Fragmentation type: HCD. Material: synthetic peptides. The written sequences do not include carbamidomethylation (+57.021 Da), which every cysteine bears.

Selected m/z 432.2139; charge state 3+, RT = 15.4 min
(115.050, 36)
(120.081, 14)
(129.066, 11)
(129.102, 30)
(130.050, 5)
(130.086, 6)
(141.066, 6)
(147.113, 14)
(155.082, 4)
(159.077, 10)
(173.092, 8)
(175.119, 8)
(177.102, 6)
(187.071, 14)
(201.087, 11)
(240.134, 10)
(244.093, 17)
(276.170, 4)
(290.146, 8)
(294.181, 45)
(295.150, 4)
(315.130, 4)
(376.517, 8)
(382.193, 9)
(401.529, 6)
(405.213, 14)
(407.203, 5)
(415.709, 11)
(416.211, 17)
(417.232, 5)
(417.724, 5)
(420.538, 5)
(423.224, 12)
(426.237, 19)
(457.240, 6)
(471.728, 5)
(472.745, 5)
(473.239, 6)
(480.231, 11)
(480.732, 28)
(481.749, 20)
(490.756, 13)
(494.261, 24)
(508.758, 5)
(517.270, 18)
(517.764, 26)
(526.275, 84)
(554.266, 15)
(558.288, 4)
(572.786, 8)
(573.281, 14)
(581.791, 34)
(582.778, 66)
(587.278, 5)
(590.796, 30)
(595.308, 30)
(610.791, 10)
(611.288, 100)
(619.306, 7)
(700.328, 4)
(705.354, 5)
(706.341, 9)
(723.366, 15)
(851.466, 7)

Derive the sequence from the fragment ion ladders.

The precursor's neutral mass is 1293.620 Da, given m/z 432.2139 and charge 3+.

y series from the C-terminal end, starting value H2O + H+ (19.018):
y1 147.113: +128.095 = K
y2 294.181: +147.068 = F
y3 423.224: +129.043 = E
y4 494.261: +71.037 = A
y5 595.308: +101.047 = T
y6 723.366: +128.058 = Q
y7 851.466: +128.100 = K
Last y ion to MH+: 443.16 = a gap, left open

b series from the N-terminal end, starting value H+ (1.007):
b 115.050: +114.043 = a gap consistent with N, or G + G
b 244.093: +129.043 = E
b 315.130: +71.037 = A
b 700.328: +385.198 = a gap, left open

Given the precursor mass, the b ion at 315.130 and the y ion at 851.466 break bonds that are 129.04 apart: E

What the steps support is {114.043}EAEKQTAEFK; they leave the rest open.

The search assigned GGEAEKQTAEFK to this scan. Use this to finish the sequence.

GG accounts for the 114.043 gap (calc. 114.043).
The peptide's calculated mass is 1293.620 Da.

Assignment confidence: 99%
Assigned peaks: b2 at 115.050, immonium F at 120.081, y1-H2O at 129.102, y1-NH3 at 130.086, y1 at 147.113, int. TA-H2O at 155.082, int. GE-CO at 159.077, int. TA at 173.092, int. GE at 187.071, int. EA at 201.087, b3 at 244.093, y2-H2O at 276.170, y2 at 294.181, b4 at 315.130, y3-H2O at 405.213, y7-H2O(2+) at 417.232, y7-NH3(2+) at 417.724, y3 at 423.224, y7(2+) at 426.237, int. AEKQ at 457.240, y8-H2O(2+) at 481.749, y8(2+) at 490.756, y4 at 494.261, y9-H2O(2+) at 517.270, y9-NH3(2+) at 517.764, y9(2+) at 526.275, y10-H2O(2+) at 581.791, y10(2+) at 590.796, y5 at 595.308, y11-NH3(2+) at 610.791, y11(2+) at 619.306, b7 at 700.328, y6-H2O at 705.354, y6-NH3 at 706.341, y6 at 723.366, y7 at 851.466